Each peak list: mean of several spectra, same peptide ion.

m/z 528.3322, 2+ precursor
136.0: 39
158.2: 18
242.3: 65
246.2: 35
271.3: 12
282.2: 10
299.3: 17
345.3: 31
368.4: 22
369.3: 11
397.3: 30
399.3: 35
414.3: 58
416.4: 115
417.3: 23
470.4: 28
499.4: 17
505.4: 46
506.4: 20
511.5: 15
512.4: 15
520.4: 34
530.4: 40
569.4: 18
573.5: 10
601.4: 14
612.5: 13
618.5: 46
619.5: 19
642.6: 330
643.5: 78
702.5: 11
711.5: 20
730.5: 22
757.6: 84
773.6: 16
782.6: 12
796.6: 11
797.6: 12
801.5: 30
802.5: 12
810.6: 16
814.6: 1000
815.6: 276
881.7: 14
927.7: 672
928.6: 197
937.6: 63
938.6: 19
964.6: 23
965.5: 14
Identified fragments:
ion	m/z
y2	246.2
y3	345.3
y4	416.4
y6	642.6
y7	757.6
y8	814.6
y9	927.7
b2	242.3
b4	414.3
b7	711.5
b8	810.6
b9	881.7
y4-NH3	399.3
b4-NH3	397.3
y4 13C	417.3
y6 13C	643.5
y8 13C	815.6
y9 13C	928.6
Plausible peptides:
1) KLGDLLAVAR: very strong
Molecular formula: C47H86N14O13
Explained intensity: 81%
Order taken from the database: none

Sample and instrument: Taxonomy: Zea mays. Acquired with HCD fragmentation. Fragment masses are of low resolution, good to about 0.5 m/z.